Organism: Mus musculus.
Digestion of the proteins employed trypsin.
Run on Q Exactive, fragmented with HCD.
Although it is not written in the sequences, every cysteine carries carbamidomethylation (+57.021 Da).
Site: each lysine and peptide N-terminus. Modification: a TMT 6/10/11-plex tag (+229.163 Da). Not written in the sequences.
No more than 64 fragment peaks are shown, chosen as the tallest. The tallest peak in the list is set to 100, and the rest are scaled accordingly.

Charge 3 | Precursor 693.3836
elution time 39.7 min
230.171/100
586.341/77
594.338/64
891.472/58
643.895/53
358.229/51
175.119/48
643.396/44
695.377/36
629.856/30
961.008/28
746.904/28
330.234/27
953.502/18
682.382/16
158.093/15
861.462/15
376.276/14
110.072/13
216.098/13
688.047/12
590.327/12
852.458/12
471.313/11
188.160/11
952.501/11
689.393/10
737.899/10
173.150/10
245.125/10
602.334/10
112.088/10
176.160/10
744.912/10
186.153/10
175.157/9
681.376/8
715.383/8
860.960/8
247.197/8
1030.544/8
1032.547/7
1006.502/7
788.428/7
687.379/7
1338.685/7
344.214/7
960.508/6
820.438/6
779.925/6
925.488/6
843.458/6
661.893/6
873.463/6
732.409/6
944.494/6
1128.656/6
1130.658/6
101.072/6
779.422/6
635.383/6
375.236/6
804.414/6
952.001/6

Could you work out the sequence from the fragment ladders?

The precursor's neutral mass is 2077.129 Da, given m/z 693.3836 and charge 3+.

The y series is read from the C-terminus and starts from water plus a proton (19.018):
y1 175.119: +156.101 = R
y3 375.236: +200.117 = a gap that may be L/I + S, or T + V (this step gives no order)
y5 590.327: +215.091 = a gap that may be N + T, or Q + S (this step gives no order)
y6 689.393: +99.066 = V
y7 820.438: +131.045 = M
y8 891.472: +71.034 = A
y9 1006.502: +115.030 = D
Last y ion to MH+: 1071.63 = an unassigned stretch

Stepping through the b ions from the N-terminus, beginning from a proton (1.007):
b1 358.229: +357.222 = Q with the terminal +229.16
b2 471.313: +113.084 = L/I
b3 586.341: +115.028 = D
b4 715.383: +129.042 = E

The complement of y 1006.502 lies 357.26 from b 715.383: K(+229.16)

Combined: QLDEKDAMV{215.091}{200.117}R. These steps give only the mass of each gap. I and L are not distinguished.

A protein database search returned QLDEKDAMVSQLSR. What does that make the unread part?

SQ weighs 215.091, for the gap of 215.091.
LS weighs 200.116, for the gap of 200.117.
Calculated mass 2077.124 Da; observed 2077.129 Da.

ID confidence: 99%
Annotated peaks: 101.072 imm(Q) | 112.088 imm(R-NH3) | 158.093 y(1)-NH3 | 175.119 y(1) | 216.098 internal-SQ | 230.171 cleaved tag | 245.125 y(2)-NH3 | 330.234 a(1) | 358.229 b(1) | 375.236 y(3) | 471.313 b(2) | 586.341 b(3) | 590.327 y(5) | 594.338 b(6)++ | 602.334 internal-DEK | 629.856 b(7)++ | 682.382 y(10)++ | 687.379 prec-H2O+++ | 689.393 y(6) | 695.377 b(8)++ | 715.383 b(4) | 737.899 y(11)-H2O++ | 744.912 b(9)++ | 746.904 y(11)++ | 779.422 b(10)-H2O++ | 779.925 b(10)-H2O++ 13C | 788.428 b(10)++ | 804.414 y(12)++ | 820.438 y(7) | 843.458 b(11)-H2O++ | 852.458 b(11)++ | 860.960 y(13)++ | 861.462 y(13)++ 13C | 873.463 y(8)-H2O | 891.472 y(8) | 1006.502 y(9)